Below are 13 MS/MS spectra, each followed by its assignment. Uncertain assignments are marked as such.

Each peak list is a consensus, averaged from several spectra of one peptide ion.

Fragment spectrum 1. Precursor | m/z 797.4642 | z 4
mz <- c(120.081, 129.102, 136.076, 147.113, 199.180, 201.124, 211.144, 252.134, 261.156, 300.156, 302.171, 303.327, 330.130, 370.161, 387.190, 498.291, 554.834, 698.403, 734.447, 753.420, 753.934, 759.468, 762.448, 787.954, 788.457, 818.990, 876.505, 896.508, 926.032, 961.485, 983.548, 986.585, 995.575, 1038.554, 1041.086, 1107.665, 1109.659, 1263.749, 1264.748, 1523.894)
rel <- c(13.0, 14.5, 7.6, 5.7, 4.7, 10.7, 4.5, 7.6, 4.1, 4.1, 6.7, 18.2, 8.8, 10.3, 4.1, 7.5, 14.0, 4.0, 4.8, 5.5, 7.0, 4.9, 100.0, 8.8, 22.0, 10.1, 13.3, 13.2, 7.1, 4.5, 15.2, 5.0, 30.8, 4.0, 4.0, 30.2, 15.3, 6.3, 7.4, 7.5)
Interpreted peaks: y1-H2O (129.102), y1 (147.113), a2 (201.124), int. IP (211.144), a3 (302.171), int. DVD (330.130), b9(2+) (498.291), b10(2+) (554.834), y14-NH3(2+) (753.934), y6 (759.468), y14(2+) (762.448), y15(2+) (818.990), y16(2+) (876.505), b8 (896.508), y17(2+) (926.032), y18(2+) (983.548), b9 (995.575), y14 (1523.894)
Proposed peptides:
#1 VETLKPDIVIIDVDIPGVNGIQVLETLRK | 90%

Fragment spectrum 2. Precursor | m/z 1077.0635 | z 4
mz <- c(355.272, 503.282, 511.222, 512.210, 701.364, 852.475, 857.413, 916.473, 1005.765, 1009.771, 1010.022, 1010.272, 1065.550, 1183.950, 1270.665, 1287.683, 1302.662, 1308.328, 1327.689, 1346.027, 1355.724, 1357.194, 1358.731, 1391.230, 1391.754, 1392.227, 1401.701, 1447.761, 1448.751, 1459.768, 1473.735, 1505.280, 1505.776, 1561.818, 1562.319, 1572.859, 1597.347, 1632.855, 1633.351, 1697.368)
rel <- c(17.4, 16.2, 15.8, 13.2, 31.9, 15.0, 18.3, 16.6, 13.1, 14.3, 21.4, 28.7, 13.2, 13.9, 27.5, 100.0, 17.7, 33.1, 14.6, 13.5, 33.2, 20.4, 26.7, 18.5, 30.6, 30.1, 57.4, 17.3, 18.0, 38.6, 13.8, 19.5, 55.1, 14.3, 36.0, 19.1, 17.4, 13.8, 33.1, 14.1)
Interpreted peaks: y4 (503.282), y12(2+) (701.364), y8 (916.473), y39(4+) (1009.771), y39(4+)+i (1010.022), y39(4+)+2i (1010.272), y33(3+) (1183.950), y22(2+) (1270.665), y38(3+) (1308.328), y39(3+) (1346.027), y24(2+) (1355.724), y25(2+) (1391.230), y25(2+)+i (1391.754), y12 (1401.701), y26(2+) (1447.761), y27(2+) (1505.280), y27(2+)+i (1505.776), y28(2+) (1561.818), y28(2+)+i (1562.319), y29(2+) (1597.347), y30(2+) (1632.855), y30(2+)+i (1633.351), y31(2+) (1697.368)
Proposed peptides:
#1 VAVIGGGN(deam)SGVEAAIDLAGIVEHVTLLEFAPEMKADQVLQDK | 90%

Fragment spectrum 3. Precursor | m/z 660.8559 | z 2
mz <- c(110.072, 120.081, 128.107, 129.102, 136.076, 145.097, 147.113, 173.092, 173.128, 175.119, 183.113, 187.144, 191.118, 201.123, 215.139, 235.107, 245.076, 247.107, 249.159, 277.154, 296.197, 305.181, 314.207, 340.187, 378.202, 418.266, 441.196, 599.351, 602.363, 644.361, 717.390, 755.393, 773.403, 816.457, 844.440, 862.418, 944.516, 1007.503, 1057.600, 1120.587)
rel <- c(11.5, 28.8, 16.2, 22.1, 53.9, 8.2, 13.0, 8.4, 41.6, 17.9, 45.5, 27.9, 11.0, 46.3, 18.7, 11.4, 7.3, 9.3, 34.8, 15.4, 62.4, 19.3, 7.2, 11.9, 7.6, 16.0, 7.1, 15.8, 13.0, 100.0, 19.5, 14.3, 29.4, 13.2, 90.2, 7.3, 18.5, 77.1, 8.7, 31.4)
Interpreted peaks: y1-H2O (129.102), Imm-Y (136.076), y1 (147.113), a2 (173.128), b2-H2O (183.113), int. TL-CO (187.144), b2 (201.123), int. TL (215.139), int. YA (235.107), int. LY-CO (249.159), int. LY (277.154), b3-H2O (296.197), y3 (305.181), b3 (314.207), int. PEL (340.187), y7-H2O(2+) (378.202), y4 (418.266), y6 (644.361), y7-H2O (755.393), y7 (773.403), y8 (844.440), y9 (1007.503), y10 (1120.587)
Proposed peptides:
#1 VTLYAEPELSAK | 99%

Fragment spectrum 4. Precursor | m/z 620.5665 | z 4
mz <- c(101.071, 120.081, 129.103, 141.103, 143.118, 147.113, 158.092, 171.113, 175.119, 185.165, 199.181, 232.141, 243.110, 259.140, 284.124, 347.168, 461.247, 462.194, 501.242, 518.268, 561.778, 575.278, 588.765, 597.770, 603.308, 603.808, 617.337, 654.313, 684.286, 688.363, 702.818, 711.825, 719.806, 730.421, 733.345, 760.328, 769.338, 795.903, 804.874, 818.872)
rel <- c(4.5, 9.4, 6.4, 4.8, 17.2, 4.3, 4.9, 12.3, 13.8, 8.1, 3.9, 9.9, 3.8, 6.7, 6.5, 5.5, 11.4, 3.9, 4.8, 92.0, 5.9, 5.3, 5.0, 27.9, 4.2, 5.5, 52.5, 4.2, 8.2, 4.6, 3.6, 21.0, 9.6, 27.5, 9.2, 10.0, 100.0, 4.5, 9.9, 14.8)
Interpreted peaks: Imm-Q (101.071), a2 (143.118), y1-NH3 (158.092), b2 (171.113), y1 (175.119), int. GGQ (243.110), y2-NH3 (259.140), y4 (461.247), y5-NH3 (501.242), y5 (518.268), y6 (617.337), y7 (730.421)
Proposed peptides:
#1 VALQDAGLSVSDIDDVILVGGQTR with a potassium ion in place of a proton (+37.956 Da); the site is not settled | 90%

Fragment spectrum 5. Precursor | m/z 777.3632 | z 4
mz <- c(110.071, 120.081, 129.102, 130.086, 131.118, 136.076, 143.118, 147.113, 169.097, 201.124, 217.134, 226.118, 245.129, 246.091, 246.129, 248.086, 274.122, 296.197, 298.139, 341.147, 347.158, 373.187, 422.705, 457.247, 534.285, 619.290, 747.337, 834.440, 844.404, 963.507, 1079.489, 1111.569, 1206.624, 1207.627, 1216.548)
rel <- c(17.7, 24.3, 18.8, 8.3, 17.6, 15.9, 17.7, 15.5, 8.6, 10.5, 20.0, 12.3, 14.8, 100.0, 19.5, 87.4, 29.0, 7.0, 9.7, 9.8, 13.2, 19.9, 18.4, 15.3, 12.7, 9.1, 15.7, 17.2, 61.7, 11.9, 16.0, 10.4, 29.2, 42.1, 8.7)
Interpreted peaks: Imm-H (110.071), b2-NH3(2+) (120.081), y1-H2O (129.102), y1-NH3 (130.086), Imm-Y (136.076), y1 (147.113), b3-H2O(2+) (201.124), int. PQD (341.147), y7(2+) (422.705), b4 (534.285), y5 (619.290), y6 (747.337), y7 (844.404), b9 (1079.489), b10 (1216.548)
Proposed peptides:
#1 VRYDEGDMLHFEVEDSGIGIPQDELDK | 90%

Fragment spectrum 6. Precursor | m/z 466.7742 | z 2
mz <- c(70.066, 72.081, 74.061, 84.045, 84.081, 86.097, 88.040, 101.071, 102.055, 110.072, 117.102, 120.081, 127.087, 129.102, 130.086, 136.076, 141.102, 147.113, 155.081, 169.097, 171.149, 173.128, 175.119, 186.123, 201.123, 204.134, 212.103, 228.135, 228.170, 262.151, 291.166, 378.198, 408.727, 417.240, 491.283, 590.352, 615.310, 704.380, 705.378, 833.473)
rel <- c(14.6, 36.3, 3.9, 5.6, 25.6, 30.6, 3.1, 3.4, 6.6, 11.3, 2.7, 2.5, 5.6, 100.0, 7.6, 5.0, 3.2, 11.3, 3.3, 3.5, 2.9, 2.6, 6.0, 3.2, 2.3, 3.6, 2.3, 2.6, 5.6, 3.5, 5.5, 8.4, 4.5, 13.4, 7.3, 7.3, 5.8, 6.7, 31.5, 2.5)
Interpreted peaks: Imm-V (72.081), Imm-K-NH3 (84.081), Imm-L/I (86.097), y1-H2O (129.102), y1-NH3 (130.086), y1 (147.113), int. LS-CO (173.128), y2-H2O (186.123), int. LS (201.123), y2 (204.134), b2 (228.170), y3 (291.166), y4 (378.198), y8-NH3(2+) (408.727), y8(2+) (417.240), y5 (491.283), y6 (590.352), y7 (705.378), y8 (833.473)
Proposed peptides:
#1 VKN(deam)VLSSGK | 99%

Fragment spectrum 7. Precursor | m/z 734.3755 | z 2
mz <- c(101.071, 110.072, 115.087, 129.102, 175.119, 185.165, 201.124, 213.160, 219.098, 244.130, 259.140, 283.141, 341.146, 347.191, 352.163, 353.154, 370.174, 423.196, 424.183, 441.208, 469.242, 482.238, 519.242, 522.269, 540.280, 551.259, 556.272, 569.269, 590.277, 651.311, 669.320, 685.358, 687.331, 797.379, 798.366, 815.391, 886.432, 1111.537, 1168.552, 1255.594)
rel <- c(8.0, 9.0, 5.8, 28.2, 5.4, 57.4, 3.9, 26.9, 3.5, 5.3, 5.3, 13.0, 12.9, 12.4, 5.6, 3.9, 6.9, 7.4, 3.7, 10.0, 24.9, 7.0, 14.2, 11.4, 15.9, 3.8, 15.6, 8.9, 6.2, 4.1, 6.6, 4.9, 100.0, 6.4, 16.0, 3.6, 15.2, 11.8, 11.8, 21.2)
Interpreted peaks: Imm-Q (101.071), a2 (185.165), int. LS (201.124), b2 (213.160), y2 (219.098), int. DK (244.130), int. GPQ (283.141), int. PAGD (341.146), y3 (347.191), int. SGPQ (370.174), int. PAGDK (469.242), y5 (519.242), int. PQAQP (522.269), int. PAGDKA (540.280), y11(2+) (556.272), y6 (590.277), y7-H2O (669.320), y7 (687.331), y8-H2O (797.379), y8-NH3 (798.366), y8 (815.391), y9 (886.432), y11 (1111.537), y12 (1168.552), y13 (1255.594)
Proposed peptides:
#1 VLSGPQAQPAGDKAE | 99%

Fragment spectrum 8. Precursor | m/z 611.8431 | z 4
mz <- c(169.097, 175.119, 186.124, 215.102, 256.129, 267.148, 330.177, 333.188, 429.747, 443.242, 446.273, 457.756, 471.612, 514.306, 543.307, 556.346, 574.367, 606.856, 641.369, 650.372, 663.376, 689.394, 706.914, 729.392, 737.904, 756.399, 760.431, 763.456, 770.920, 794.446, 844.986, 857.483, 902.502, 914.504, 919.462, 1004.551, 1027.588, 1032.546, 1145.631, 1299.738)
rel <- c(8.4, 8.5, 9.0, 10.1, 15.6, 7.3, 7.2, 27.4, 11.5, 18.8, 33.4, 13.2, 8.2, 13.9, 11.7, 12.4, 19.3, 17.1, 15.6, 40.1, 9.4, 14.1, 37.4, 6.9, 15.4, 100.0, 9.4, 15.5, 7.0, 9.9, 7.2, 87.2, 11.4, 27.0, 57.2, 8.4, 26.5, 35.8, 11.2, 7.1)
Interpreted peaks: b2-H2O (169.097), y1 (175.119), y13(3+) (471.612), y12-H2O(2+) (641.369), y12(2+) (650.372), y13(2+) (706.914), y14(2+) (763.456), b9 (919.462), a10 (1004.551), b10 (1032.546), b11 (1145.631), y12 (1299.738)
Proposed peptides:
#1 VSAGYGDRIILDSIKLN(deam)LVPGSR | 60%

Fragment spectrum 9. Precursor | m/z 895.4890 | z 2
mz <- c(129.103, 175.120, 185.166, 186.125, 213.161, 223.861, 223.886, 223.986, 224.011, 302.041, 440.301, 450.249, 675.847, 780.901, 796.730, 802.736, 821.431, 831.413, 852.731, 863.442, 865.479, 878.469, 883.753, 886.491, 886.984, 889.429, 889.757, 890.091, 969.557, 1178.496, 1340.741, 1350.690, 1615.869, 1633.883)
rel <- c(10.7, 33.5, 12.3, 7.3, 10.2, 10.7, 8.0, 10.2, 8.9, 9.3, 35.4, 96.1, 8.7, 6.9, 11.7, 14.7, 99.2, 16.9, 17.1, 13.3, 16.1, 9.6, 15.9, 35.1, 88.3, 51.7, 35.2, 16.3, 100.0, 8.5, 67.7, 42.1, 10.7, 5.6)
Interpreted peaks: y1 (175.120), a2 (185.166), b2 (213.161), b4 (440.301), y3 (450.249), y12(2+) (675.847), y14-NH3(2+) (780.901), y7 (821.431), parent-H2O(2+) (886.491), parent-NH3(2+) (886.984), b9 (969.557), b13 (1340.741), y12 (1350.690), b15 (1615.869)
Proposed peptides:
#1 VIARPFIGDKAGDFQR | 90%

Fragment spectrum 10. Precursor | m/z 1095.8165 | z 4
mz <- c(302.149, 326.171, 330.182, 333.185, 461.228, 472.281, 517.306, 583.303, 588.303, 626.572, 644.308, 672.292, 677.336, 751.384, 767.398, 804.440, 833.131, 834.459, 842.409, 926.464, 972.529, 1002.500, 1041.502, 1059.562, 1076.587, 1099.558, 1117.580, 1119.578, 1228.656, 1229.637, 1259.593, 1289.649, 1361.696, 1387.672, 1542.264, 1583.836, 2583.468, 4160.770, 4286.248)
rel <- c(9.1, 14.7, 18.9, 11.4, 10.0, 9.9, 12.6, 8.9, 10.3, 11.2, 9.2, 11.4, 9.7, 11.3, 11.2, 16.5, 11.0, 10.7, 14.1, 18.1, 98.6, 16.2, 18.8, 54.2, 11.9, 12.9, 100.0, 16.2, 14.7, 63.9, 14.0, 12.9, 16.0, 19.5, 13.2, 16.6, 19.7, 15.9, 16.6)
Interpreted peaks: int. PVE (326.171), b3 (330.182), y3 (333.185), b4 (461.228), int. PVEVY (588.303), b7-NH3 (672.292), y7 (804.440), b9-NH3 (842.409), y9 (972.529), y10 (1059.562), y11-NH3 (1099.558), b12 (1229.637), b14 (1387.672), b16 (1583.836)
Proposed peptides:
#1 VMVMNGGVAEQIGTPVEVYEKPASLFVASFIGSPAMNLLTGR | 60%

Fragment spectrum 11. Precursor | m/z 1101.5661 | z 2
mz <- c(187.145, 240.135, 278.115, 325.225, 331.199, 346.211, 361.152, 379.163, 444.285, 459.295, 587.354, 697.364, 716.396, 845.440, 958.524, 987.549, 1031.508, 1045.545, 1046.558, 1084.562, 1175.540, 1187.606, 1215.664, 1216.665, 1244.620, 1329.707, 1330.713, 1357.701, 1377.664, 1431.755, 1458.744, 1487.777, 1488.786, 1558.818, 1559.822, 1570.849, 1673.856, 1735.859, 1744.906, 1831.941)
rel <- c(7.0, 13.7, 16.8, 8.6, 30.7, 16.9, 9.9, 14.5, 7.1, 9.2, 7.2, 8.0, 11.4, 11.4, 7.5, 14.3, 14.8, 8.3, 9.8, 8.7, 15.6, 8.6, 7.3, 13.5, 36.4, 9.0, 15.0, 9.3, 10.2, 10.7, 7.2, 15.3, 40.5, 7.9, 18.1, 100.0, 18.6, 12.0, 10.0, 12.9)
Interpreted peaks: b3-H2O (240.135), y3 (346.211), y4 (459.295), y5 (587.354), b8-NH3 (697.364), y6 (716.396), y7 (845.440), y8 (958.524), y9 (1045.545), y9+i (1046.558), y10-H2O (1084.562), y11 (1215.664), b14 (1244.620), a15 (1329.707), y12 (1330.713), b15 (1357.701), y13 (1431.755), y14 (1488.786), y15 (1559.822), y16 (1673.856), y17 (1744.906), y18 (1831.941)
Proposed peptides:
#1 VGTISANAGTN(deam)LGSLEEQLAQK | 60%
#2 VGTISAN(deam)AGTNLGSLEEQLAQK | 35%
Positional isomers that this scan does not fully resolve.

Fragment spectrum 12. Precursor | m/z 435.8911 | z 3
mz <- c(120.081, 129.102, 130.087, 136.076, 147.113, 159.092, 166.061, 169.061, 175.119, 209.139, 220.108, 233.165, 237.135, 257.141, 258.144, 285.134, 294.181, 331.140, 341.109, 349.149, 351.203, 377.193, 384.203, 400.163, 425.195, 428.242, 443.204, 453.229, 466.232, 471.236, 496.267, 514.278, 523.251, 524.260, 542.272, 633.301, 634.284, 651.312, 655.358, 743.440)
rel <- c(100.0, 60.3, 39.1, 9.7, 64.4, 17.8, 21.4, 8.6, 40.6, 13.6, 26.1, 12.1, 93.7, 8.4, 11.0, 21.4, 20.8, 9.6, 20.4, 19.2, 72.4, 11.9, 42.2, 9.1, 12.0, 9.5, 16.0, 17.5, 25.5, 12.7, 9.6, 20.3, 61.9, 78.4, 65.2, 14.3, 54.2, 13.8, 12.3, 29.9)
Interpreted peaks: Imm-F (120.081), y1-H2O (129.102), y1-NH3 (130.087), y1 (147.113), a2 (209.139), b2 (237.135), int. HF-CO (257.141), int. HF (285.134), y2 (294.181), y3 (351.203), b3 (384.203), int. HFSA (443.204), b4-H2O (453.229), y4 (466.232), b4 (471.236), a5 (514.278), y5 (523.251), b5-H2O (524.260), b5 (542.272), y6-NH3 (634.284), y6 (651.312), b6 (655.358)
Proposed peptides:
#1 VHFSAIQGN(deam)GFK | 99%

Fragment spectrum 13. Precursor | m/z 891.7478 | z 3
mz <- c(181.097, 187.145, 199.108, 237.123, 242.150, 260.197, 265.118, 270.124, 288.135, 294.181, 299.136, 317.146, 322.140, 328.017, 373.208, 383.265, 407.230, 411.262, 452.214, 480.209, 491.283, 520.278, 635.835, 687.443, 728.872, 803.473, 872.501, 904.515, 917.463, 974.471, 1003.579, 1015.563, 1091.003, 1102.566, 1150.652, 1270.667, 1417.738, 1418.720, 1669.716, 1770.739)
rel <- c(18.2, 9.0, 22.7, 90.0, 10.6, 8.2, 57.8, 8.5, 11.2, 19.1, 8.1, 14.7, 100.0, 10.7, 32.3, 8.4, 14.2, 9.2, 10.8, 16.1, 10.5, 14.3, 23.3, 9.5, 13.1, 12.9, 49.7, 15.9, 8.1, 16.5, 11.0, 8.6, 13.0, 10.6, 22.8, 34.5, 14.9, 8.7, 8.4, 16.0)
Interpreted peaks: a2 (237.123), b2 (265.118), b3 (322.140), y3 (373.208), int. PTIV (411.262), y4 (520.278), y8 (974.471)
Proposed peptides:
#1 TYGLPTIVTNC(cam)SN(deam)NYGPYHFPEK | 35%
#2 TYGLPTIVTN(deam)C(cam)SNNYGPYHFPEK | 30%
#3 TYGLPTIVTNC(cam)SNN(deam)YGPYHFPEK | 25%
Positional isomers that this scan does not fully resolve.

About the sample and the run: Species of origin: Escherichia coli. Dissociation method: HCD.